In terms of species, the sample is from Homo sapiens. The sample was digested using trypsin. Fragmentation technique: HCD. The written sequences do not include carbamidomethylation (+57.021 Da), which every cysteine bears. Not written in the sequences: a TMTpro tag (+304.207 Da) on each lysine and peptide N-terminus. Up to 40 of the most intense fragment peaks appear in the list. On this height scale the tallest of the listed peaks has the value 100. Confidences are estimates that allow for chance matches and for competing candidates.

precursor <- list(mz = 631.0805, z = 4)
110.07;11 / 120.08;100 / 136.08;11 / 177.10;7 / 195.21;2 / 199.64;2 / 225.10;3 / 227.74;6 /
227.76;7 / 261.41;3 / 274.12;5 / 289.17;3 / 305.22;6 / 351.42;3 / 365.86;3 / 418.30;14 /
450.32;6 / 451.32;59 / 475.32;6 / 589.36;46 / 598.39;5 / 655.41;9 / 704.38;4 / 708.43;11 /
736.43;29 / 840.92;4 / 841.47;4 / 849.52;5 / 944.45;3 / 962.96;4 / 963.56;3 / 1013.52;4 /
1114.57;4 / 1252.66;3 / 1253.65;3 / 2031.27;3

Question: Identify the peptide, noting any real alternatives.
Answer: IGNFLNYGSHTGDADGFK (99%)

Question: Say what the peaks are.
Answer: y1 (451.32); y2 (598.39); y3 (655.41); y5 (841.47); y7 (1013.52); y8 (1114.57); b1 (418.30); b2 (475.32); b3 (589.36); b4 (736.43); b5 (849.52); b6 (963.56); b10++ (704.38); b13++ (840.92); b9-H2O (1252.66); b9-NH3 (1253.65); a4 (708.43); internal SH (225.10); immonium H (110.07); immonium F (120.08); immonium Y (136.08); intact tag (305.22)

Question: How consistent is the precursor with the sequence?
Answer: We calculate m/z 631.0796, so the error is +1.4 ppm.